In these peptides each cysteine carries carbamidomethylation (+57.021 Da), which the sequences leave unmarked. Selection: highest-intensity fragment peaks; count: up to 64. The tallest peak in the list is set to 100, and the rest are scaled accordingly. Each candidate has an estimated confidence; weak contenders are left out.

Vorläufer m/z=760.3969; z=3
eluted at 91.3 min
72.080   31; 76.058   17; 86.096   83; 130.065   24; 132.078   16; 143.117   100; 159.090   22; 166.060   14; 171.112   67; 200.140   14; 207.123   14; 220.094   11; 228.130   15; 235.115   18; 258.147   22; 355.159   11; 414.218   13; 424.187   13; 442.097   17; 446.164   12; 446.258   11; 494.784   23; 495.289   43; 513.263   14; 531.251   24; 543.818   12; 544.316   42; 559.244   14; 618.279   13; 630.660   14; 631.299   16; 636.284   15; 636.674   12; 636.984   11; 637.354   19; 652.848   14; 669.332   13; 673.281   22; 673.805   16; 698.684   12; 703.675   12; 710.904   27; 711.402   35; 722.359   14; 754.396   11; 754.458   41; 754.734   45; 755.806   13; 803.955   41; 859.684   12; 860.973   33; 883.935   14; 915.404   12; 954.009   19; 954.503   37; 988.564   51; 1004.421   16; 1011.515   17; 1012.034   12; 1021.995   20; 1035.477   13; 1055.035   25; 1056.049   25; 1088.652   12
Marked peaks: 72.080 immonium V, 86.096 immonium L/I, 143.117 a2+, 159.090 immonium W, 171.112 b2+, 258.147 b3+, 355.159 b4-H2O+, 446.258 y9++, 494.784 y10++, 531.251 a5+, 544.316 y11++, 559.244 b5+, 637.354 y12++, 673.281 b6+, 710.904 y13++, 711.402 y13++ isotope, 754.396 precursor-H2O+++, 754.458 y8+, 754.734 precursor-NH3+++, 803.955 y15++, 860.973 y16++, 954.009 y17++, 954.503 y17++ isotope, 988.564 y10+, 1011.515 y18++, 1055.035 y19++
Hits:
* GISDWNSVFWVPHPGGAAILR	99%
Elemental formula: C107H155N29O27
Error: +1.8 ppm
Backbone bonds with an ion: 11 of 20
Protein match: Stilbene synthase 1 (STS1, A0A1B2LQS7)
Precursor neutral mass: 2278.169 Da
Cleavage: one end was not made by the enzyme

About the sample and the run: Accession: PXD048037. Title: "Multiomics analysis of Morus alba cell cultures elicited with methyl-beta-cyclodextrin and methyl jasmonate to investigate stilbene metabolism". Species: Morus alba. Cleaved with trypsin. Spectra were acquired by CID fragmentation; the instrument was 6550 iFunnel Q-TOF LC/MS.